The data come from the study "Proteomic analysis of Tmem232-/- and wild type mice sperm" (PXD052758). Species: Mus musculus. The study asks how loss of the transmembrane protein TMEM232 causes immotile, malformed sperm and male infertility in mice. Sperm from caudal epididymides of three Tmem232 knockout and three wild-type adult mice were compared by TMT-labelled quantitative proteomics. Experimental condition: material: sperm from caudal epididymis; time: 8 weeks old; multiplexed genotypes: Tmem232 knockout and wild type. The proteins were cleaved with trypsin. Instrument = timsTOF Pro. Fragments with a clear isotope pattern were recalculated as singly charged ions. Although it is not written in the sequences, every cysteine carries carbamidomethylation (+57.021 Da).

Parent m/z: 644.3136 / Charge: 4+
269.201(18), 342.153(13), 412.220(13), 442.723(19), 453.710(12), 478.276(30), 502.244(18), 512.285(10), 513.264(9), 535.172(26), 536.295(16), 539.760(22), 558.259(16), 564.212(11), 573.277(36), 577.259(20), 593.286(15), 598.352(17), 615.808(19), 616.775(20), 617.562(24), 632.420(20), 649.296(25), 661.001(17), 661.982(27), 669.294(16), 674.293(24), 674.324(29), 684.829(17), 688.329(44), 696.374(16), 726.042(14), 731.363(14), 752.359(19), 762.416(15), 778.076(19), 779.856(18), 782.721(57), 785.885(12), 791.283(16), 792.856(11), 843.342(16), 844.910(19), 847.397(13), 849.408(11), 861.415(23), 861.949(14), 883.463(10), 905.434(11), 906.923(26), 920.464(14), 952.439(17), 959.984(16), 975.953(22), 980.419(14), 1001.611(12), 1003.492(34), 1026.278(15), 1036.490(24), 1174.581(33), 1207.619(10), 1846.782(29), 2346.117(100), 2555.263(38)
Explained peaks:
m/z 2346.117: y21
m/z 782.721: y21(3+)
m/z 577.259: y5
m/z 615.808: y11(2+)
m/z 792.856: y14(2+)
m/z 849.408: y15(2+)
m/z 905.434: y8
m/z 513.264: b5
Top candidate: DLGNIIHNLCGHDLPEKAEGESR
Estimated confidence: high, 90%
Also possible: none in contention
Intensity explained: 18%
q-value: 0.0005
Species: Mus musculus
Precursor neutral mass: 2573.225 Da
Order not fixed by the main ion series: D1-L2, G3-I5, I6-N8, C10-H12, D13-P15, E16-A18, E19-R23